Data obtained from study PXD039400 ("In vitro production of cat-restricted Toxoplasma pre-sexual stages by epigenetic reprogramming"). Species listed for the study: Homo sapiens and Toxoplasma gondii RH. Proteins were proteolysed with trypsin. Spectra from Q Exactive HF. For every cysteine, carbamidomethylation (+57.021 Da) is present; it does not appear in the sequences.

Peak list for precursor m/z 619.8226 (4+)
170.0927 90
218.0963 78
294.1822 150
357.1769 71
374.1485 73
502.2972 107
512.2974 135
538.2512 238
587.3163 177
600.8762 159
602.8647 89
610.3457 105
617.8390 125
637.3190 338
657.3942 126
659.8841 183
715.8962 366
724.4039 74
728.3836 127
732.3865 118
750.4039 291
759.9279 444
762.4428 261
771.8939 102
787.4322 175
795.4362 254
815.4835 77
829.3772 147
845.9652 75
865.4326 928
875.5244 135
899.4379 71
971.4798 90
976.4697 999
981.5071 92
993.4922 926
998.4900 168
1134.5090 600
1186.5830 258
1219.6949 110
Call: QDLPNAM(+15.99)TAAEVTDKLHLHSIR (highly likely, 90%)
Modified residues: oxidation on M7
Elemental formula: C105H174N32O35S
Theoretical neutral mass: 2475.2540 Da
Mass error: +2.9 ppm
Explained intensity: 24%
Bond coverage: 10 of 21
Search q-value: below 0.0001
Source protein: ADP-ribosylation factor (BN1205_055320, V5B319)
Position in protein: 128-149
Neutral mass: 2475.261 Da
Order not fixed by the main ion series: Q1-L3, P4-M7, T13-K15, H17-L18, H19-R22
Peak labels:
170.0927 90 n/a
218.0963 78 n/a
294.1822 150 n/a
357.1769 71 b_3
374.1485 73 n/a
502.2972 107 n/a
512.2974 135 y_4
538.2512 238 n/a
587.3163 177 n/a
600.8762 159 n/a
602.8647 89 n/a
610.3457 105 y_10 2+
617.8390 125 n/a
637.3190 338 n/a
657.3942 126 n/a
659.8841 183 y_11 2+
715.8962 366 y_12-NH3 2+
724.4039 74 y_12 2+
728.3836 127 n/a
732.3865 118 n/a
750.4039 291 n/a
759.9279 444 y_13 2+
762.4428 261 y_6
771.8939 102 n/a
787.4322 175 n/a
795.4362 254 y_14 2+
815.4835 77 n/a
829.3772 147 n/a
845.9652 75 y_15 2+
865.4326 928 n/a
875.5244 135 y_7
899.4379 71 n/a
971.4798 90 n/a
976.4697 999 n/a
981.5071 92 n/a
993.4922 926 n/a
998.4900 168 n/a
1134.5090 600 n/a
1186.5830 258 n/a
1219.6949 110 y_10